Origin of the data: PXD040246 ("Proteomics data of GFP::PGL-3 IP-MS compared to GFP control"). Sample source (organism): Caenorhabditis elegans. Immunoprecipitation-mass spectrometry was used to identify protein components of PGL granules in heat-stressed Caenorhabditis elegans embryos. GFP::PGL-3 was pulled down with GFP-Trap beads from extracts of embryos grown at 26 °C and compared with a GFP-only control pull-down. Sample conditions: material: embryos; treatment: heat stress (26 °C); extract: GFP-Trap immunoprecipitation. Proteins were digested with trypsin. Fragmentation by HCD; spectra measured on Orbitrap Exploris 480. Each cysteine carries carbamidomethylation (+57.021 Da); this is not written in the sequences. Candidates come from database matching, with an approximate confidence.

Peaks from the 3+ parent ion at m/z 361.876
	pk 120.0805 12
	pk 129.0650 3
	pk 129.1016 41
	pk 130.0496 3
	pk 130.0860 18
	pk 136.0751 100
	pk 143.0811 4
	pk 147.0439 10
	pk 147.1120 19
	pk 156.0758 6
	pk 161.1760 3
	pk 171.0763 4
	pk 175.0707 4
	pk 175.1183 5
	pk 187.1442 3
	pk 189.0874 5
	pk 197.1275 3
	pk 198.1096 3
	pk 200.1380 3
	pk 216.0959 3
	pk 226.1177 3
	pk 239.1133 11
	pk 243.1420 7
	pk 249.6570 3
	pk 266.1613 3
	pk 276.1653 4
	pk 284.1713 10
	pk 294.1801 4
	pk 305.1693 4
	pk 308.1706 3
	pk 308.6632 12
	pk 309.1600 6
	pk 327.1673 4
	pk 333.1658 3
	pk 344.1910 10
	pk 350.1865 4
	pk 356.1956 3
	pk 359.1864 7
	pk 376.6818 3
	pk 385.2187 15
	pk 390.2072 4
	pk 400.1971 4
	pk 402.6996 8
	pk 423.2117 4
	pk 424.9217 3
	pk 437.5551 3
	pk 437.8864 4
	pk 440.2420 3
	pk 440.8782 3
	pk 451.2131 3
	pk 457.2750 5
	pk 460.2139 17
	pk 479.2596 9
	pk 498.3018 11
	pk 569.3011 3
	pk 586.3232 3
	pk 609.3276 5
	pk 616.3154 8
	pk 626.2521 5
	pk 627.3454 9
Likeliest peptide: KNTLEITHK
How sure: 99%
Competing matches: none found
Elemental formula: C47H82N14O15
Calculated mass: 1082.6084 Da
Share of listed intensity explained: 36%
Cleavages seen: 7 of 8
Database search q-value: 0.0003
Order not fixed by the main ion series: K1-N2
Matched peaks: 147.1120 = y1 | 284.1713 = y2 | 385.2187 = y3 | 498.3018 = y4 | 249.6570 = y4^2 | 627.3454 = y5 | 243.1420 = b2 | 344.1910 = b3 | 457.2750 = b4 | 586.3232 = b5 | 129.1016 = y1-18 | 130.0860 = y1-17 | 266.1613 = y2-18 | 609.3276 = y5-18 | 305.1693 = y5-18^2 | 226.1177 = b2-17 | 327.1673 = b3-17 | 356.1956 = prec-17^3